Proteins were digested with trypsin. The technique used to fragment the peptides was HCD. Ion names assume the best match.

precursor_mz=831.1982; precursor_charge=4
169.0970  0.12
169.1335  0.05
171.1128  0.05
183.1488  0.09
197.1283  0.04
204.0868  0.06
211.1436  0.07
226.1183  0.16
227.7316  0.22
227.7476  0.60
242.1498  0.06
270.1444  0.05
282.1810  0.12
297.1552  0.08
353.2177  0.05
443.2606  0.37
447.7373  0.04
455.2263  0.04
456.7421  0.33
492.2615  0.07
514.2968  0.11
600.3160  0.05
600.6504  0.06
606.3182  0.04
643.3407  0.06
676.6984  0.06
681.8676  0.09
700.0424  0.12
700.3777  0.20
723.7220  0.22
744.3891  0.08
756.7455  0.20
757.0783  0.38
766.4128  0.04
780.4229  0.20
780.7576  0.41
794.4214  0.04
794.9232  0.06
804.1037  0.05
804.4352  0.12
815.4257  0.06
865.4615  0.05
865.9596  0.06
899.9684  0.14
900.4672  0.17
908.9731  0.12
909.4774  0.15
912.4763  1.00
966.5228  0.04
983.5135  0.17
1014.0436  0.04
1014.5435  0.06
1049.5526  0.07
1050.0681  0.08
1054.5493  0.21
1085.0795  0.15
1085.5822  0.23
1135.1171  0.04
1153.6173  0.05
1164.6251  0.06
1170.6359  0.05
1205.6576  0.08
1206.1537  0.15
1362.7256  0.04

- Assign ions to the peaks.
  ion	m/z
y4	443.2606
y5 +A	514.2968
y6 +E	643.3407
y7 +T	744.3891
y8 +A	815.4257
y9 +P	912.4763
y9++	456.7421
y10 +A	983.5135
y10++	492.2615
y11 +A	1054.5493
y12 +V	1153.6173
b2 +VP	197.1283
b10	966.5228
b12 +PT	1164.6251
b14 +PT	1362.7256
b14++	681.8676
b17++ +PAG	794.4214
b20++ +AAS	908.9731
b22++ +PL	1014.0436
b23++ +A	1049.5526
b24++ +A	1085.0795
b27++ +VAA	1205.6576
y9-H2O++	447.7373
b20-H2O++	899.9684
b20-NH3++	900.4672
a2	169.1335
int. PA	169.0970
int. AV	171.1128
int. PL-CO	183.1488
int. PL	211.1436
int. PQ	226.1183
int. AAV	242.1498
int. PAT	270.1444
int. PLA	282.1810
int. APQ	297.1552
int. PLAA	353.2177
int. PAGAAS	455.2263
b17++ isotope	794.9232
b20++ isotope	909.4774
b22++ isotope	1014.5435
b24++ isotope	1085.5822
b27++ isotope	1206.1537

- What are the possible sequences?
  {"VPATSKPSPTPTPTPAGAASPLAAVAAPATEAPQAK": "very strong, 99%"}

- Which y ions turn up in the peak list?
  y4, y5, y6, y7, y8, y9, y10, y11 and y12.